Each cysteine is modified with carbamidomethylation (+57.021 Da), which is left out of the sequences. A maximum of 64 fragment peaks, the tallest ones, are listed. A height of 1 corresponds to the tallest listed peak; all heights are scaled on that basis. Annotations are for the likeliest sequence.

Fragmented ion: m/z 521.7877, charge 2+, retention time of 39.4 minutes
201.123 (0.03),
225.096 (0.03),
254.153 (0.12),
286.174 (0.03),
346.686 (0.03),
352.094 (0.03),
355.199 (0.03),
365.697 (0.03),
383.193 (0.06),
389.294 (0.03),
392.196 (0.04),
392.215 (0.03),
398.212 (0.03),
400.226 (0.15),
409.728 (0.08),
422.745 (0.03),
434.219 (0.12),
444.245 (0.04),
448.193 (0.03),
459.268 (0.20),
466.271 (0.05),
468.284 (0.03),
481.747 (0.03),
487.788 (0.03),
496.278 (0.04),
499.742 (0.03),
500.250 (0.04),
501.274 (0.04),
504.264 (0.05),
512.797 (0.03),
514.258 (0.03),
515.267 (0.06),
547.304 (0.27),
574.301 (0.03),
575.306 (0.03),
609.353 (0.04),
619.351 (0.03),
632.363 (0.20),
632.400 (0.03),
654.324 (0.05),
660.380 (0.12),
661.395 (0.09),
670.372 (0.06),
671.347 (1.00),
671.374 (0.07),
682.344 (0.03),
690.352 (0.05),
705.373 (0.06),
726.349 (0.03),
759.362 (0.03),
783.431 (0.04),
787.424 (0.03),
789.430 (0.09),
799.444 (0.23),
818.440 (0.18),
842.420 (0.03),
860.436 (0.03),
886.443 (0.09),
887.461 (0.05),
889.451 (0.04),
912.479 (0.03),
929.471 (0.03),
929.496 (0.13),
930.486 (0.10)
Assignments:
m/z 434.219: y3
m/z 547.304: y4
m/z 660.380: y5
m/z 789.430: y6
m/z 929.496: y8
m/z 254.153: b3
m/z 383.193: b4
m/z 496.278: b5
m/z 355.199: a4
m/z 468.284: a5
Proposed peptide: LAS(-h2o)EILMQR - probable
Monoisotopic mass: 1041.5641 Da
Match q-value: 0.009
Neutral mass: 1041.561 Da
Residues whose order the peaks leave open: A2-S3, M7-R9

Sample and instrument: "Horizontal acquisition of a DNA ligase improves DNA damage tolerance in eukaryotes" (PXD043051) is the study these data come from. The sample was obtained from Adineta vaga. Sample conditions: material: whole animal soluble protein extract. Cleavage enzyme: trypsin. Run on timsTOF Pro.